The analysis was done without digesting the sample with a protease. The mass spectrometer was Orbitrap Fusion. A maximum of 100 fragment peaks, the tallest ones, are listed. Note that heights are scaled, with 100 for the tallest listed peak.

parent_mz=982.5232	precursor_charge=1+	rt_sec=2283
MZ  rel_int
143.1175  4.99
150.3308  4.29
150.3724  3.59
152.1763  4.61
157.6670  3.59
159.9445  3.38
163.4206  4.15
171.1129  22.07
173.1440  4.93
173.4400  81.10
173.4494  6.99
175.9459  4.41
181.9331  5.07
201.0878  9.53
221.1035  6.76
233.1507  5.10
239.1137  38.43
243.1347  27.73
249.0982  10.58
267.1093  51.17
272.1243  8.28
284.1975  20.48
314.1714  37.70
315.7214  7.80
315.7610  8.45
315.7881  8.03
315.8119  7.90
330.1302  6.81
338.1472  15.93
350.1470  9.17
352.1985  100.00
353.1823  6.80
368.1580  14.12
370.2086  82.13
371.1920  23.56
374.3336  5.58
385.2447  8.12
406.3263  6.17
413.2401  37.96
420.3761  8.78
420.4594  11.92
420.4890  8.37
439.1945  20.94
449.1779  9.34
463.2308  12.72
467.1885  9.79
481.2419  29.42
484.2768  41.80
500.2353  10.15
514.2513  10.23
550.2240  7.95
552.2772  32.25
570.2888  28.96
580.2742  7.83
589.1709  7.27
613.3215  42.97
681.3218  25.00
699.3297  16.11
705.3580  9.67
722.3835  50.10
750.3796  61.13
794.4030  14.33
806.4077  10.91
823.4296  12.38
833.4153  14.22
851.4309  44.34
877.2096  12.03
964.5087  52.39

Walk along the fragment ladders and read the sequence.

With m/z 982.5232 and charge 1+, the precursor has a neutral mass of 981.516 Da.

y ladder, read from the C-terminal end, beginning with water plus a proton (19.018):
y2 233.1507: +214.1329 = maybe L/I + T; order not shown
y3 370.2086: +137.0579 = H
y5 570.2888: +200.0802 = maybe A + E, or C + P; order not shown
y6 699.3297: +129.0409 = E
MH+ exceeds the last y ion by 283.19, corresponding to an unresolved gap

b ladder, starting at 1.007 for a proton, read from the N-terminus:
b2 171.1129: +170.1056 = maybe A + V, or G + L/I; order not shown
b3 284.1975: +113.0846 = L/I
b4 413.2401: +129.0426 = E
b5 484.2768: +71.0367 = A
b6 613.3215: +129.0447 = E
b7 750.3796: +137.0581 = H
b8 851.4309: +101.0513 = T
Remaining mass between the last b ion and MH+ - H2O: 113.08 = L/I

From these steps alone: (170.1056 Da)LEAEHTL. Mass does not tell L from I, so L stands for either.

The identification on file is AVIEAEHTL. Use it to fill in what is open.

AV accounts for the 170.1056 gap (calc. 170.106).
Total: 981.513 Da calculated, 981.516 Da from the precursor.

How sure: very strong, 99%
Fragment assignments: y3-H2O (352.1985); y3 (370.2086); b7 (750.3796); p-H2O (964.5087); internal EH (267.1093); a7 (722.3835); b8 (851.4309); b6 (613.3215); b5 (484.2768); internal HT (239.1137); b4 (413.2401); internal IEA (314.1714); y5-H2O (552.2772); y4-H2O (481.2419); y5 (570.2888); internal IE (243.1347); y6-H2O (681.3218); b2 (171.1129); internal AEHT (439.1945); b3 (284.1975); y6 (699.3297); internal AEH (338.1472); y7-H2O (794.4030); b8-H2O (833.4153); internal EHT (368.1580); a8 (823.4296); internal EH-H2O (249.0982); internal EAEH (467.1885); internal EA (201.0878); internal EHT-H2O (350.1470); a4 (385.2447); internal EAE (330.1302); internal HT-H2O (221.1035); y2 (233.1507); a2 (143.1175)